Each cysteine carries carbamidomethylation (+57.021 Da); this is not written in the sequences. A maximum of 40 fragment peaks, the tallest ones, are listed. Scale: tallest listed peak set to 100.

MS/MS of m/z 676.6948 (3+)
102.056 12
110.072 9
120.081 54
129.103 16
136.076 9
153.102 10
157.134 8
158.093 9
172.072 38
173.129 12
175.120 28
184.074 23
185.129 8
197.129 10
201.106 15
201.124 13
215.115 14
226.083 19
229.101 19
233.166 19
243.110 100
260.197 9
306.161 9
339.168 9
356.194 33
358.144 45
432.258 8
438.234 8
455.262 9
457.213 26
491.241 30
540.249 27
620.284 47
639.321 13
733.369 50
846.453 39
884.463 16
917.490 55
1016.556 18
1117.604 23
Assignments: y1+ +R at 175.120, y2+ +M at 306.161, y4+ +NA at 491.241, y5+ +E at 620.284, y6+ +L at 733.369, y7+ +L at 846.453, y8+ +A at 917.490, y9+ +V at 1016.556, y10+ +T at 1117.604, b2+ +NG at 172.072, b3+ +A at 243.110, b4+ +I at 356.194, b5+ +V at 455.262, y1-NH3+ at 158.093, b3-NH3+ at 226.083, b4-NH3+ at 339.168, b5-NH3+ at 438.234, a3+ at 215.115, internal-AI-CO at 157.134, internal-VT-CO at 173.129, internal-AI at 185.129, internal-VP at 197.129, internal-PM-CO at 201.106, internal-VT at 201.124, internal-PM at 229.101, internal-PME at 358.144, internal-VPME at 457.213, imm(E) at 102.056
Putative IDs: {"NGAIVPMEVTVALLENAMR": "99%"}
Modifications: none
Intensity explained: 77%
Bond coverage: 13 of 18
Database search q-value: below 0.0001
Protein match: Uridylate kinase (NCU02812, Q7SEK2)
Protein positions: 204-222
Neutral mass: 2027.063 Da
Residues whose order the peaks leave open: N1-G2, P6-V9, N16-A17

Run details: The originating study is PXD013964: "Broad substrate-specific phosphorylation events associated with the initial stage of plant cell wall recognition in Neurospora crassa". The sample was prepared from Neurospora crassa. The sample: strain: FGSC 2489; genotype: wild type; medium: Vogel's salts, pre-grown on 2% sucrose; treatment: cellobiose; dose: 0.5%; time: 2 minute. Peptides were produced with trypsin as the protease. Spectrometer: Q Exactive.